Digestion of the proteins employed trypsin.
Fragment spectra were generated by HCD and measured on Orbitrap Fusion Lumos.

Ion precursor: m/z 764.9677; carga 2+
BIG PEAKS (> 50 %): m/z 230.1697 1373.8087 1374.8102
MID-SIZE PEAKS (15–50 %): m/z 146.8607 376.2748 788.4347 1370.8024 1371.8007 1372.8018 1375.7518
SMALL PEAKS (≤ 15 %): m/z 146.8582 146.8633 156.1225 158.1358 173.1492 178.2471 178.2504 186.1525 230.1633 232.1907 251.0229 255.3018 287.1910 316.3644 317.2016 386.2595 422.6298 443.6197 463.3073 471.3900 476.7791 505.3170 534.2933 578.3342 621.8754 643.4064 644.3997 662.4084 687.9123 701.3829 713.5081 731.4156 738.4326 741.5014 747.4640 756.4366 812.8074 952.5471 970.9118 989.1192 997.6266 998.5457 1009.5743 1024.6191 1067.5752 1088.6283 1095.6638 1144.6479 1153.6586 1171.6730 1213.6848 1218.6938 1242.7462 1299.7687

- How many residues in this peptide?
  Residue count: 8.

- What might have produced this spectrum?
  - [+229.1629]-GPK[+229.1629]GPEEK[+229.1629] - 99%

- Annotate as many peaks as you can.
  230.17 -> whole tag; 376.27 -> y1; 788.43 -> y5; 287.19 -> b1; 621.88 -> y7++; 1242.75 -> y7; 741.50 -> b3; 1024.62 -> b6; 713.51 -> a3; 731.42 -> y4; 1153.66 -> b7; 505.32 -> y2

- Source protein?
  Heterogeneous nuclear ribonucleoprotein U (HNRNPU, Q00839, Homo sapiens), residues 487 to 494; it is shared, with other genes numbering 1.

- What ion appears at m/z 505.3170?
  That peak, m/z 505.3170, is y2: the last 2 residues (EK), charge 1+.

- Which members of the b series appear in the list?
  b1, b3, b6 and b7.